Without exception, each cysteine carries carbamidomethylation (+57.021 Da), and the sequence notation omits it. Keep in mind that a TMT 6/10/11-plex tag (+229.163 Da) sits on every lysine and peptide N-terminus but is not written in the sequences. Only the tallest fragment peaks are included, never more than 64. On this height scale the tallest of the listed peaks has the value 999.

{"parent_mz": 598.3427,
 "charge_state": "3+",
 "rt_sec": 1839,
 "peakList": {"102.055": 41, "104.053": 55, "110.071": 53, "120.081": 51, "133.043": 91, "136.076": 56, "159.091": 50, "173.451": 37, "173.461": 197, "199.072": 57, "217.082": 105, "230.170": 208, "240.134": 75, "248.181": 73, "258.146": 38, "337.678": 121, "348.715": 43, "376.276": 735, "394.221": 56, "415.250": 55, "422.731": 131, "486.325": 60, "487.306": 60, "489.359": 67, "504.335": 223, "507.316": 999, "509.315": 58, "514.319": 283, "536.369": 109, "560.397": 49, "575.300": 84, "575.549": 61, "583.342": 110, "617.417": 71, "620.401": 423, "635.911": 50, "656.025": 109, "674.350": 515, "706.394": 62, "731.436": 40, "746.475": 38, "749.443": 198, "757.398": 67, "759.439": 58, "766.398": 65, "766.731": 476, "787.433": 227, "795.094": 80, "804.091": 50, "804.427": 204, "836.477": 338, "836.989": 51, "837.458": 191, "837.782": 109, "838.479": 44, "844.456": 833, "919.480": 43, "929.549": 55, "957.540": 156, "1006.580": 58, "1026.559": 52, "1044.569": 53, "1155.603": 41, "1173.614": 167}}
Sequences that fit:
1. QGVCIGLSEIMK 0.99
Mass error: +3.9 ppm
Matched intensity: 64%
Bond coverage: 10 of 11
Order not fixed by the main ion series: Q1-G2
Peak assignments: y1 (376.276); y2 (507.316); y3 (620.401); y4 (749.443); y5 (836.477); y7 (1006.580); b2 (415.250); b3 (514.319); b4 (674.350); b5 (787.433); b6 (844.456); b7 (957.540); b8 (1044.569); b9 (1173.614); y4-H2O (731.436); b8-H2O (1026.559); b9-H2O (1155.603); a3 (486.325); a5 (759.439); a7 (929.549); int SE-H2O (199.072); int SE (217.082); int GLS-H2O (240.134); int GLS (258.146); immonium E (102.055); immonium M (104.053); immonium C(cam) (133.043); tag ion (230.170)

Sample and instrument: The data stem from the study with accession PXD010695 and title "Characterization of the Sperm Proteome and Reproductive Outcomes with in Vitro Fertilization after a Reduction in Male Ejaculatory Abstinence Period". Sample from Homo sapiens. Recorded for this sample: material: sperm from semen; clinical group: normal. enzyme=trypsin. The fragmentation method was HCD, and the measurements were made on Orbitrap Fusion.